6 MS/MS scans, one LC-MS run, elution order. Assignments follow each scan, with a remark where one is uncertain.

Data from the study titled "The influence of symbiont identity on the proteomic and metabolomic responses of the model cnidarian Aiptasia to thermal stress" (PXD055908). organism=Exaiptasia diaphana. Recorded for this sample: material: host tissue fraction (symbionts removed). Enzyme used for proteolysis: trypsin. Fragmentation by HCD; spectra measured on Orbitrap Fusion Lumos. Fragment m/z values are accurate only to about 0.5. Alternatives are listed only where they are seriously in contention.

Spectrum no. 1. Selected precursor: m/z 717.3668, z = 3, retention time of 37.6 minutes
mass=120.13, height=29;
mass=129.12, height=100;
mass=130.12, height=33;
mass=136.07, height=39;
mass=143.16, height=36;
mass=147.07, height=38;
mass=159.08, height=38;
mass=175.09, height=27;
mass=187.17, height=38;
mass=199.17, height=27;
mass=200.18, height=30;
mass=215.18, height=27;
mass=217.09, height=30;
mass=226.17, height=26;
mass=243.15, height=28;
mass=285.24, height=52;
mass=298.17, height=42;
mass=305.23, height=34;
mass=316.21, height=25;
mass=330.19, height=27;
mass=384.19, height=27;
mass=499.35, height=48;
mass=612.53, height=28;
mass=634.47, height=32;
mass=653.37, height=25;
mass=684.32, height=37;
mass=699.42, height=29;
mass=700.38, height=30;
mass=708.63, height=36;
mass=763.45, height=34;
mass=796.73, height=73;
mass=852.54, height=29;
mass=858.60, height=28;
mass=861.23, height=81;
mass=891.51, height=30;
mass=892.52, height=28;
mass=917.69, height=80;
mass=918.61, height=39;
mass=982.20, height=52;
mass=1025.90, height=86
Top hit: VSELESENKELKETLDSAK at M+1
Chance of being right: 98%
Other candidates: none found
Fragment assignments: 129.12 [y1-18] | 147.07 [y1] | 159.08 [a2] | 187.17 [b2] | 200.18 [y2-18] | 215.18 [b4(2+)] | 298.17 [b3-18] | 305.23 [y3] | 316.21 [b3] | 634.47 [y6] | 684.32 [y18(3+)] | 763.45 [y7] | 796.73 [y14(2+)] | 861.23 [y15(2+)] | 891.51 [y8] | 917.69 [y16(2+)] | 982.20 [y17(2+)] | 1025.90 [y18(2+)]

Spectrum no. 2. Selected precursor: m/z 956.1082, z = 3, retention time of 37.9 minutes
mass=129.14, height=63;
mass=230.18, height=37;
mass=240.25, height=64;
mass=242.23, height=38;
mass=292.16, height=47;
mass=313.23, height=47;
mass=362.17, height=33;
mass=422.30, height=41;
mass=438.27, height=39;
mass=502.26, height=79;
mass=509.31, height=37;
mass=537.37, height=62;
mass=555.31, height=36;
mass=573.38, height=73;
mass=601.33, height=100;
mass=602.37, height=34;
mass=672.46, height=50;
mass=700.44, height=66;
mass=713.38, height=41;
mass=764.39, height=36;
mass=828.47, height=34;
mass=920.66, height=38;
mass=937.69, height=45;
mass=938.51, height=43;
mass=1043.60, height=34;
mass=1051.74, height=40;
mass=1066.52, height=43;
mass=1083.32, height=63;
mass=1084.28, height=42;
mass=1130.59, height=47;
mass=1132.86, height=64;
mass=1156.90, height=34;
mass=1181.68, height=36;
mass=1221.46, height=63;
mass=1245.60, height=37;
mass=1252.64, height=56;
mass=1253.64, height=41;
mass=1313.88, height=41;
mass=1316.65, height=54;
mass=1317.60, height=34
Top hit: QKMDVVYQ[Deamidated]TQTNIADSSKDYQM[Oxidation]QK
Chance of being right: 35%
Other candidates: QKMDVVYQTQTN[Deamidated]IADSSKDYQM[Oxidation]QK (25%); QKMDVVYQTQ[Deamidated]TNIADSSKDYQM[Oxidation]QK (20%); anything else (20%)
Fragment assignments, taking the likeliest candidate: 129.14 [y1-18 or b2(2+)] | 422.30 [y3] | 713.38 [y5] | 828.47 [y6] | 937.69 [y16(2+)] | 1043.60 [y8] | 1130.59 [y9] | 1245.60 [y10] | 1316.65 [y11] | 1317.60 [y11 M+1]

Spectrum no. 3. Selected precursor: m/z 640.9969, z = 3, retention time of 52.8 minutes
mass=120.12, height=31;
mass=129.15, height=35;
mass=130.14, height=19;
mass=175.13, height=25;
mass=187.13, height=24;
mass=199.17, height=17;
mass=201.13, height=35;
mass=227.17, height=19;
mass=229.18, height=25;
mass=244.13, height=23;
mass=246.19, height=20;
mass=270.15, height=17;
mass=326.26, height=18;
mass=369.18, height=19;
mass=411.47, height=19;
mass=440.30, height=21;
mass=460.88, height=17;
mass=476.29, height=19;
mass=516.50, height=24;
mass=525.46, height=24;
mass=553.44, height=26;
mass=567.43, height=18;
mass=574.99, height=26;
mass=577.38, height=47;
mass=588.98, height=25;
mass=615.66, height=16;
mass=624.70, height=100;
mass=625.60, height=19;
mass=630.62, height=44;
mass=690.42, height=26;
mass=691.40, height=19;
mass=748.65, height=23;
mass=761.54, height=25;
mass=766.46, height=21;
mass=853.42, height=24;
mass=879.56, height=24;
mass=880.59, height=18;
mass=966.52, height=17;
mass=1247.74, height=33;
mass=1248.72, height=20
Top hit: MAQDAGVPDGVLNVIHGAR at M+1
Chance of being right: 90%
Other candidates: none found
Fragment assignments: 175.13 [y1] | 229.18 [y2-17] | 246.19 [y2] | 440.30 [y4] | 553.44 [y5] | 624.70 [y12(2+)] | 766.46 [y7] | 879.56 [y8] | 1247.74 [y12] | 1248.72 [y12 M+1]

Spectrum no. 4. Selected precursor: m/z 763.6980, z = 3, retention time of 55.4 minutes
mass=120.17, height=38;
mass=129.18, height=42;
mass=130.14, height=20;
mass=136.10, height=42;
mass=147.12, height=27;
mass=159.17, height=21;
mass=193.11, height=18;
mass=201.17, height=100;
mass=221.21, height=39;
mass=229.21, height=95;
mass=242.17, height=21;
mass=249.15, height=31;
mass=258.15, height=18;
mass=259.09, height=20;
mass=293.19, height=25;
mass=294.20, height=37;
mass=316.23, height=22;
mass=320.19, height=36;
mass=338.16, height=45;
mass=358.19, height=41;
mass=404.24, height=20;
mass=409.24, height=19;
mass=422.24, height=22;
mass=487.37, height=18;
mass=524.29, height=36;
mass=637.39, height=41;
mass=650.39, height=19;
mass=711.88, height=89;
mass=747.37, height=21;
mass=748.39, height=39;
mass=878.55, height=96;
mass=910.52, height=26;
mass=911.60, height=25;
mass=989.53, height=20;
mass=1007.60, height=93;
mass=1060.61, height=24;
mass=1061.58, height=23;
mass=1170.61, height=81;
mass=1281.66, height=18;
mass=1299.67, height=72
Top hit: EAANM[Oxidation]PQQNAKDQTGEKHFK at M+1
Chance of being right: 50%
Other candidates: anything else (50%)
Fragment assignments: 120.17 [F immonium] | 129.18 [y1-18] | 147.12 [y1] | 201.17 [b2] | 294.20 [y2] | 878.55 [y15(2+)]

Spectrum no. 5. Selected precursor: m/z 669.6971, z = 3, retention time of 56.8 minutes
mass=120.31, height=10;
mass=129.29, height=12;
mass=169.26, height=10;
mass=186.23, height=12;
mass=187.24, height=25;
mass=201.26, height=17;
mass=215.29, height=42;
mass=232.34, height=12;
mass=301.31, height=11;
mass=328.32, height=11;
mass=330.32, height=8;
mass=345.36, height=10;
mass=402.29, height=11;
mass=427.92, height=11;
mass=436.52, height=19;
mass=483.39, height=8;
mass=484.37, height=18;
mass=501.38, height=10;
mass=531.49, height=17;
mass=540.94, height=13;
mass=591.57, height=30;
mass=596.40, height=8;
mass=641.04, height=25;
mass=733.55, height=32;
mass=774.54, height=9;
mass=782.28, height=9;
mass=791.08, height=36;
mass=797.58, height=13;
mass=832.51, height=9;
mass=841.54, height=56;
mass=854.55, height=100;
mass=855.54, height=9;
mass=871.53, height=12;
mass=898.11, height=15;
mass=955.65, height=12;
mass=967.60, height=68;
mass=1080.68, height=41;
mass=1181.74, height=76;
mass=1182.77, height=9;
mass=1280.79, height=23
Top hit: unassigned

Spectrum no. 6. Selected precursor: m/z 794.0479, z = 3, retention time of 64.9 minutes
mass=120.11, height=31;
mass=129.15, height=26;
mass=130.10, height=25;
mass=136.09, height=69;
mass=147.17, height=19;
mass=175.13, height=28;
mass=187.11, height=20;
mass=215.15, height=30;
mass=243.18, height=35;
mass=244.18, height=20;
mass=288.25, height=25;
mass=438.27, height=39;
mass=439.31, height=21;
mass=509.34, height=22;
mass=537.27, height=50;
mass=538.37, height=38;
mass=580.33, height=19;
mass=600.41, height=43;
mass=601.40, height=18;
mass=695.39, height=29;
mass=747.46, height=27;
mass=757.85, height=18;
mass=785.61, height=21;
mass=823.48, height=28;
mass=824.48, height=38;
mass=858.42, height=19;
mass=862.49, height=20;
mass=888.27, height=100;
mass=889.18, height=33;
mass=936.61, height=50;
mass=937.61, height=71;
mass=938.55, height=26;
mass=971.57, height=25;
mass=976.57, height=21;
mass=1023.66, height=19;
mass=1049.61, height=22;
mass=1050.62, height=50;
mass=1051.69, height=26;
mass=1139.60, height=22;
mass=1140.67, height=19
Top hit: [Carbamidomethyl]-NALAQETDVELYNDFPDQIK
Chance of being right: 35%
Other candidates: anything else (65%)
Fragment assignments: 120.11 [F immonium] | 129.15 [y1-18] | 136.09 [Y immonium] | 147.17 [y1] | 215.15 [a2] | 243.18 [b2] | 537.27 [b5-18] | 600.41 [y5] | 601.40 [y5 M+1] | 747.46 [y6] | 785.61 [b7] | 862.49 [y7] | 971.57 [a9] | 976.57 [y8] | 1139.60 [y9] | 1140.67 [y9 M+1]